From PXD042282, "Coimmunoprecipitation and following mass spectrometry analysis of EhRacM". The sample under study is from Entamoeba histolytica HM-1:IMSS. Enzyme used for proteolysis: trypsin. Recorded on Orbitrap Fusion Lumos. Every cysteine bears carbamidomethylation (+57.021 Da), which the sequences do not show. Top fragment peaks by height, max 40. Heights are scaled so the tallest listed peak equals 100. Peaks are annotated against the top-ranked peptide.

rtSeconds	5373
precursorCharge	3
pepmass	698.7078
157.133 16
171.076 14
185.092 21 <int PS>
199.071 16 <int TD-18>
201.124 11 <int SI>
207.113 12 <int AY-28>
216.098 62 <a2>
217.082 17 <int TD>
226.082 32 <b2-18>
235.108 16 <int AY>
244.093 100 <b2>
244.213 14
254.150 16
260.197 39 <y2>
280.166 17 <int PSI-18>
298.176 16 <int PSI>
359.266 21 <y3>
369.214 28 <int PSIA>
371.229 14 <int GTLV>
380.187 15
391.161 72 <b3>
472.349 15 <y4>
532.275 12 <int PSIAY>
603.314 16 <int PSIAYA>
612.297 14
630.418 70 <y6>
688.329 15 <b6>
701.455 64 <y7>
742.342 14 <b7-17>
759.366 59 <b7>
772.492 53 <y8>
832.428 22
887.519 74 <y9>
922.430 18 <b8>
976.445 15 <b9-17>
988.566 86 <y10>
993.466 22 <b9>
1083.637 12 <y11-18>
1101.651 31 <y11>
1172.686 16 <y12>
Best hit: NEFPSIAYALTDAAGTLVIK, probability 0.99
Formula: C96H152N22O30 | Monoisotopic mass: 2093.1045 Da | Error: -1.4 ppm | From protein: Elongator complex protein 2 (EHI_111020, C4M5I3) | Protein positions: 141-160 | Taxon: Entamoeba histolytica | Order not shown by the fragments: N1-E2, P4-I6, G15-T16, I19-K20